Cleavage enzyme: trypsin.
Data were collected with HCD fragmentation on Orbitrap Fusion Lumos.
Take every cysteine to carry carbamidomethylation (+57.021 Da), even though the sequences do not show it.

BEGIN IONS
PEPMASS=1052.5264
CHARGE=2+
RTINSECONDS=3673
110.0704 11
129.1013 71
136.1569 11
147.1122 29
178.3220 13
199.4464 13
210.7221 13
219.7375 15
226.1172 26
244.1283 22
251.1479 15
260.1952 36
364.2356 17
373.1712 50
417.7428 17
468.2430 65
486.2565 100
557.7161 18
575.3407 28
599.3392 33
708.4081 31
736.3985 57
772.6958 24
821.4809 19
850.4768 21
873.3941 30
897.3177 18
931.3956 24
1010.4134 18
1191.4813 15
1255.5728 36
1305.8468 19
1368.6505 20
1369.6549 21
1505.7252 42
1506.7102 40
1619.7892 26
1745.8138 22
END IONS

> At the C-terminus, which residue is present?
Residue: lysine (K).

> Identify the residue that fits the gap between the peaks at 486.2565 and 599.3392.
Gap of 113.0827 observed, consistent with residue mass 113.0841 for leucine or isoleucine (L/I).

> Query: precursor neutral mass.
2103.038 Da [(m/z − 1.00728) × 2].

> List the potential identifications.
[Acetyl]-SDKIIHLTDDSFDTDVLK
ID confidence: very strong
Other candidates: nothing close

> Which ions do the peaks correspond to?
mz,ion
110.07,immonium H
129.10,y_1-H2O
147.11,y_1
244.13,int. DK
251.15,int. IH
260.20,y_2
364.24,int. IIH
373.17,b_3
468.24,b_4-H2O
486.26,b_4
575.34,y_5
599.34,b_5
708.41,a_6
736.40,b_6
873.39,b_15++
1255.57,y_11
1368.65,y_12
1369.65,y_12 13C
1505.73,y_13